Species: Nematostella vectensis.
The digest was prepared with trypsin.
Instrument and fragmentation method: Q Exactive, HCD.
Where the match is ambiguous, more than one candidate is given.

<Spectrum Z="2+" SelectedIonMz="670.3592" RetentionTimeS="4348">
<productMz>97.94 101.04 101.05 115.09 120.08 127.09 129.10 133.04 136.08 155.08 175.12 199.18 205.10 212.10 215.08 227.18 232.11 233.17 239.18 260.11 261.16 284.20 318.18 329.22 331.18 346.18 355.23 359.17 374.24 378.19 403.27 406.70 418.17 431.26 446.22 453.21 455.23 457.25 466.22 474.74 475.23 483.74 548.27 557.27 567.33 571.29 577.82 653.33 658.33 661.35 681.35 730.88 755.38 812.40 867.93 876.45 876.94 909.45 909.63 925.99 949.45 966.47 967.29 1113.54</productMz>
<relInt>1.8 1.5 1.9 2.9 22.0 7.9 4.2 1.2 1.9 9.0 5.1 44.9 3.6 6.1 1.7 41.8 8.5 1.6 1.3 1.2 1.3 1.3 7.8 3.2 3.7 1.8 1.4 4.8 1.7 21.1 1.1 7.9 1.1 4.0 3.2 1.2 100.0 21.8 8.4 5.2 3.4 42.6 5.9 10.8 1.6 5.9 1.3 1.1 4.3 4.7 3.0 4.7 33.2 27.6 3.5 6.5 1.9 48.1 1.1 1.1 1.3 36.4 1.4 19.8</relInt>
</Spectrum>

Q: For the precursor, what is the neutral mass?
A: By the relation M = (m/z − 1.00728) × 2, M is 1338.704 Da.

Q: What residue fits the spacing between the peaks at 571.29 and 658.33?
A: That is a gap of 87.04, so it matches serine (S) (residue mass 87.03).

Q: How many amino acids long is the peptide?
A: 13 residues.

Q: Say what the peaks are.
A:
m/z 175.12: y1 +R
m/z 457.25: y4 +PNA
m/z 571.29: y5 +N
m/z 658.33: y6 +S
m/z 755.38: y7 +P
m/z 378.19: y7^2
m/z 812.40: y8 +G
m/z 406.70: y8^2
m/z 909.45: y9 +P
m/z 455.23: y9^2
m/z 966.47: y10 +G
m/z 483.74: y10^2
m/z 1113.54: y11 +F
m/z 557.27: y11^2
m/z 227.18: b2 +LL
m/z 374.24: b3 +F
m/z 431.26: b4 +G
m/z 446.22: y9-H2O^2
m/z 949.45: y10-NH3
m/z 474.74: y10-H2O^2
m/z 475.23: y10-NH3^2
m/z 548.27: y11-H2O^2
m/z 567.33: b6-H2O
m/z 199.18: a2
m/z 403.27: a4
m/z 661.35: prec-H2O^2
m/z 127.09: internal-GP-CO
m/z 155.08: internal-GP
m/z 205.10: internal-FG
m/z 212.10: internal-NP
m/z 233.17: internal-LF-CO
m/z 261.16: internal-LF
m/z 318.18: internal-LFG
m/z 359.17: internal-FGPG
m/z 453.21: internal-PGPSN
m/z 120.08: imm. F

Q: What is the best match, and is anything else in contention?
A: LLFGPGPSNPNAR, high

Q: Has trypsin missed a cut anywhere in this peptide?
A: Missed sites: 0.

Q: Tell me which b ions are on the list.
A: b2, b3 and b4.

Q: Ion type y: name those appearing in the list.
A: y1, y4, y5, y6, y7, y8, y9, y10 and y11.